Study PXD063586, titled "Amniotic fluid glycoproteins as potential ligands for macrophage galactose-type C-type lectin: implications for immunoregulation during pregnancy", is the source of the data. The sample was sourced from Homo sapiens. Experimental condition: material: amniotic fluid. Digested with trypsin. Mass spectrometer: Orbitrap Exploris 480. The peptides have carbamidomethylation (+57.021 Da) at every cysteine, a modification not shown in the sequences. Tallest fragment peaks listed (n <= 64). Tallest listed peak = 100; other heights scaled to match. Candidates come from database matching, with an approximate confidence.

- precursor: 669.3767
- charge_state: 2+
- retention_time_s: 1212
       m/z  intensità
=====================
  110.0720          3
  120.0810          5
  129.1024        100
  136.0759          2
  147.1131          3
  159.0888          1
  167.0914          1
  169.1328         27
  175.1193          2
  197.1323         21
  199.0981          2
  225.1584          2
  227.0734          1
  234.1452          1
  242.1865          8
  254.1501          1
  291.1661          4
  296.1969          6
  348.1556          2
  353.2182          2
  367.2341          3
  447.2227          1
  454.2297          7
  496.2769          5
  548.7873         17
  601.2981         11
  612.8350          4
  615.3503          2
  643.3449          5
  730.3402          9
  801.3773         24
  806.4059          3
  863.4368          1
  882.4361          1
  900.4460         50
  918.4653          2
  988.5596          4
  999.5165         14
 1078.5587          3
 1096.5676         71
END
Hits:
  LKPVVAEFYGSK (99%)
Modified residues: none | Formula: C64H100N14O17 | Calculated monoisotopic mass: 1336.7391 Da | Cleavages seen: 11 of 11 | From protein: Serotransferrin (TF, P02787) | Taxon: Homo sapiens | Cleavage: one end was not made by the enzyme | Residues whose order the peaks leave open: none
Labelled peaks: immonium F at 120.0810; y1-H2O at 129.1024; immonium Y at 136.0759; y1 at 147.1131; b2-NH3 at 225.1584; y2 at 234.1452; b2 at 242.1865; y3 at 291.1661; b6-NH3++ at 296.1969; int AEF at 348.1556; int PVVA at 367.2341; int VAEF at 447.2227; y4 at 454.2297; int PVVAE at 496.2769; y10++ at 548.7873; y5 at 601.2981; y11++ at 612.8350; int PVVAEF at 643.3449; y6 at 730.3402; y7 at 801.3773; y8-H2O at 882.4361; y8 at 900.4460; y9 at 999.5165; y10-H2O at 1078.5587; y10 at 1096.5676